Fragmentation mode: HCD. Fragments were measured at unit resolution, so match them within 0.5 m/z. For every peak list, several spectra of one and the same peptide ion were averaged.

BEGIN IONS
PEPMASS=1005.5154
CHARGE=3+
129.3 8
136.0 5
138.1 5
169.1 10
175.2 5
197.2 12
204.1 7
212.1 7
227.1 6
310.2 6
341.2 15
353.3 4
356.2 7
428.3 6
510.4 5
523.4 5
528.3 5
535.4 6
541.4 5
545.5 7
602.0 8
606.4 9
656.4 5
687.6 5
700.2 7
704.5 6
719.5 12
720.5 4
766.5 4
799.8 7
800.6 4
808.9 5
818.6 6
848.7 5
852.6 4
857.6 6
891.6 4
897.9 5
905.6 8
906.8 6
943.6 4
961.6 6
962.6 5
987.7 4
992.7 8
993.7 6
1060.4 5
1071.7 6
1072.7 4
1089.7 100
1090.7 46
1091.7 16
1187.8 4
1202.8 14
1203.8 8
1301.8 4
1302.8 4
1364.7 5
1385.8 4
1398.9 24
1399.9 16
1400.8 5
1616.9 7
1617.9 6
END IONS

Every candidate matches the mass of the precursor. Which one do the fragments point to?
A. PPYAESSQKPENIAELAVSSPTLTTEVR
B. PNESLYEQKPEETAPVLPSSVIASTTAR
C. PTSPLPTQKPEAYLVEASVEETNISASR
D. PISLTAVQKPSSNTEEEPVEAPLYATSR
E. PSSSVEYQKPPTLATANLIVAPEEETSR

Option B.

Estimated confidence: almost certain
Assignments: 175.2 = y1; 212.1 = b2; 341.2 = b3; 428.3 = b4; 523.4 = b5-H2O; 535.4 = y5; 541.4 = b5; 602.0 = y12²⁺; 606.4 = y6; 700.2 = y14²⁺; 704.5 = b6; 719.5 = y7; 720.5 = y7+i; 808.9 = b14²⁺; 818.6 = y8; 905.6 = y9; 906.8 = y9+i; 943.6 = b8-H2O; 961.6 = b8; 962.6 = b8+i; 992.7 = y10; 993.7 = y10+i; 1089.7 = y11; 1090.7 = y11+i; 1202.8 = y12; 1203.8 = y12+i; 1301.8 = y13; 1302.8 = y13+i; 1398.9 = y14; 1399.9 = y14+i; 1616.9 = b14; 1617.9 = b14+i